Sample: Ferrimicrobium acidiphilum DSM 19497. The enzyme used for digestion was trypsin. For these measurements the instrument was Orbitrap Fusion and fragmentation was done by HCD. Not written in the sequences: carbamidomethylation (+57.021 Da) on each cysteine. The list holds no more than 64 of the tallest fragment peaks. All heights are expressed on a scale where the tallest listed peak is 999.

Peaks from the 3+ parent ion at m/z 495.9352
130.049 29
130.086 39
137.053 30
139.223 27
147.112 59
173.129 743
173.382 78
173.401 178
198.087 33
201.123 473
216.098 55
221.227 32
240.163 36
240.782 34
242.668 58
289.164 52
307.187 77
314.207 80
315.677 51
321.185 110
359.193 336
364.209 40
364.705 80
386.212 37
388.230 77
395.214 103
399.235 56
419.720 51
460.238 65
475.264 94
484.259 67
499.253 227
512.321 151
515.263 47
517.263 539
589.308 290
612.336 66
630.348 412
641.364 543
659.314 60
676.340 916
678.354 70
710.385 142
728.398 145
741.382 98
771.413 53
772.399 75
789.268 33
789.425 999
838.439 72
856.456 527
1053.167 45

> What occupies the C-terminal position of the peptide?
Lysine, K.

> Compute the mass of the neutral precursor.
The value is 1484.784 Da, the product of (m/z − 1.00728) and 3.

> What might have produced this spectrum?
1) LRELESQLGTPDK, confident, 99%

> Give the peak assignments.
y1+ at 147.112, y3+ at 359.193, y4+ at 460.238, y5+ at 517.263, y6+ at 630.348, y6++ at 315.677, b3+ at 399.235, b4+ at 512.321, b5+ at 641.364, b5++ at 321.185, b6+ at 728.398, b6++ at 364.705, b7+ at 856.456, y1-NH3+ at 130.086, y5-H2O+ at 499.253, y6-H2O+ at 612.336, y7-NH3+ at 741.382, b6-H2O+ at 710.385, b7-H2O+ at 838.439, internal SQ-H2O at 198.087, internal SQ at 216.098

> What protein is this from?
NAD-specific glutamate dehydrogenase (gdhB, A0A0D8FYP6), residues 21 to 33.

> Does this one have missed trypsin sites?
1, on the C-terminal side of R2.